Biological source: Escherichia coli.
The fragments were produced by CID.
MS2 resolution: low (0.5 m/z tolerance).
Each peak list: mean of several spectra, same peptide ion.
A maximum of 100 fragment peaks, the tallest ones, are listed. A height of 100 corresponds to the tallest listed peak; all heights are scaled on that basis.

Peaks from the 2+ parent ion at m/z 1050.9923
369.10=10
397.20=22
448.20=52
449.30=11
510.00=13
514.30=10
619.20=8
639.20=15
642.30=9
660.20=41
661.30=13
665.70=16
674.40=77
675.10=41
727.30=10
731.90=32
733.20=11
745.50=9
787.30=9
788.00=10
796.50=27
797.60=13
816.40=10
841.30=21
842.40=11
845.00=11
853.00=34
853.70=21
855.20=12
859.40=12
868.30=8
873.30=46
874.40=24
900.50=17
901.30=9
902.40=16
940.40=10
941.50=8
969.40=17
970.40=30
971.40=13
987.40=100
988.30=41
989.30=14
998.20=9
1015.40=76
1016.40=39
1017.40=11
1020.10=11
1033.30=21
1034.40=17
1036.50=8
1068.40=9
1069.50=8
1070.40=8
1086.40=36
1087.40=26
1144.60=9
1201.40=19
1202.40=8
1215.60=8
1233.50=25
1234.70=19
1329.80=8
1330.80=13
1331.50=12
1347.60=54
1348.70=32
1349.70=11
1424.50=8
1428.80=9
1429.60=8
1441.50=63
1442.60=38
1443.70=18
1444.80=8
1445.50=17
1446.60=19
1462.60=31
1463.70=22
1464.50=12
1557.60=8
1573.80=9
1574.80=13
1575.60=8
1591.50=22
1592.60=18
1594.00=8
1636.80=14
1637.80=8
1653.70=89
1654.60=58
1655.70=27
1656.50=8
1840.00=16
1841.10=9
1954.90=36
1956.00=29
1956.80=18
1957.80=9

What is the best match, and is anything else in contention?
1. Q[Gln->pyro-Glu]WVIEDNFVNGRPDWDK, 0.99

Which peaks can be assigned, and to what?
m/z 448.20: y3
m/z 660.20: y5
m/z 816.40: y6
m/z 873.30: y7
m/z 987.40: y8
m/z 1086.40: y9
m/z 1233.50: y10
m/z 1347.60: y11
m/z 674.40: y11++
m/z 1462.60: y12
m/z 731.90: y12++
m/z 796.50: y13++
m/z 853.00: y14++
m/z 902.40: y15++
m/z 397.20: b3
m/z 639.20: b5
m/z 868.30: b7
m/z 1015.40: b8
m/z 1441.50: b12
m/z 1653.70: b14
m/z 1954.90: b16
m/z 969.40: y8-H2O
m/z 970.40: y8-NH3
m/z 1215.60: y10-H2O
m/z 1424.50: b12-NH3
m/z 369.10: a3
m/z 449.30: y3 iso1
m/z 661.30: y5 iso1
m/z 874.40: y7 iso1
m/z 971.40: y8-NH3 iso1
m/z 988.30: y8 iso1
m/z 1016.40: b8 iso1
m/z 1087.40: y9 iso1
m/z 1234.70: y10 iso1
m/z 1348.70: y11 iso1
m/z 1442.60: b12 iso1
m/z 1463.70: y12 iso1
m/z 1654.60: b14 iso1
m/z 1956.00: b16 iso1

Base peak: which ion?
The ion y8 accounts for m/z 987.40: the last 8 residues (NGRPDWDK), charge 1+.

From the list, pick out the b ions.
b3, b5, b7, b8, b12, b14 and b16.

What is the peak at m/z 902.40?
Ion: y15++. m/z: 902.40. Corresponds to the last 15 residues (VIEDNFVNGRPDWDK), charge 2+.

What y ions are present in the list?
y3, y5, y6, y7, y8, y9, y10, y11, y12, y13, y14 and y15.